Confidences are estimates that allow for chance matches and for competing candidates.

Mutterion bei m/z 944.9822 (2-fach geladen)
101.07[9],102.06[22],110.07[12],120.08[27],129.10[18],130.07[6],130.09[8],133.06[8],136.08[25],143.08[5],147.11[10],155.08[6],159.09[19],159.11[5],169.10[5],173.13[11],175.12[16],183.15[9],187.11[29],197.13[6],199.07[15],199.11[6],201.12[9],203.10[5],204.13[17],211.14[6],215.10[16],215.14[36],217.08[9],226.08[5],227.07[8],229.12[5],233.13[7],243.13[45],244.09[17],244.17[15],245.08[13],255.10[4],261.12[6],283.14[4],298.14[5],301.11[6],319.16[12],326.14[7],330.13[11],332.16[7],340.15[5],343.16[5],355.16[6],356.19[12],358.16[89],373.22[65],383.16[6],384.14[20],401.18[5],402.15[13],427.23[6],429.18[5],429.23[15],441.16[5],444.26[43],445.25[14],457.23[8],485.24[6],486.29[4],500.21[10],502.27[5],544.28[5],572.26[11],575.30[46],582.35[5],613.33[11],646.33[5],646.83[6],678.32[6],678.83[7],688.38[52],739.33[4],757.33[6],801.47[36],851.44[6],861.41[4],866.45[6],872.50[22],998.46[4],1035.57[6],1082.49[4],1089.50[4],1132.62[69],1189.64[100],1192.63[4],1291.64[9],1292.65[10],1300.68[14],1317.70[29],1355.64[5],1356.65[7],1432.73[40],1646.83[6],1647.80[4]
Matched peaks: 175.12 -> y1, 373.22 -> y3, 444.26 -> y4, 575.30 -> y5, 688.38 -> y6, 801.47 -> y7, 872.50 -> y8, 1035.57 -> y9, 1132.62 -> y10, 1189.64 -> y11, 1317.70 -> y12, 1432.73 -> y13, 1646.83 -> y15, 243.13 -> b2, 358.16 -> b3, 457.23 -> b4, 572.26 -> b5, 356.19 -> y3-NH3, 427.23 -> y4-NH3, 1300.68 -> y12-NH3, 340.15 -> b3-H2O, 739.33 -> b7-H2O, 215.14 -> a2, 429.23 -> a4, 155.08 -> internal GP, 169.10 -> internal AP, 187.11 -> internal DV-CO, 199.11 -> internal PT, 215.10 -> internal DV, 217.08 -> internal ED-CO, 227.07 -> internal ED-H2O, 233.13 -> internal PY-CO, 244.09 -> internal DQ, 245.08 -> internal ED, 261.12 -> internal PY, 283.14 -> internal QGP, 301.11 -> internal DQG, 330.13 -> internal DVD, 332.16 -> internal PYA, 343.16 -> internal VDQ, 101.07 -> Q immonium, 102.06 -> E immonium, 136.08 -> Y immonium
Putative peptide: LEDVDQGPYAIIMAPTR
Match confidence: confident
Mods: none; Formula: C83H133N21O27S; Intensity explained: 68%; Bonds covered: 14 of 16; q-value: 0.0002; Precursor neutral mass: 1887.950 Da; Order taken from the database: L1-E2, P15-T16

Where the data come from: The sample comes from Drosophila melanogaster. Enzyme: trypsin. The instrument was Q Exactive, and the fragmentation method was HCD.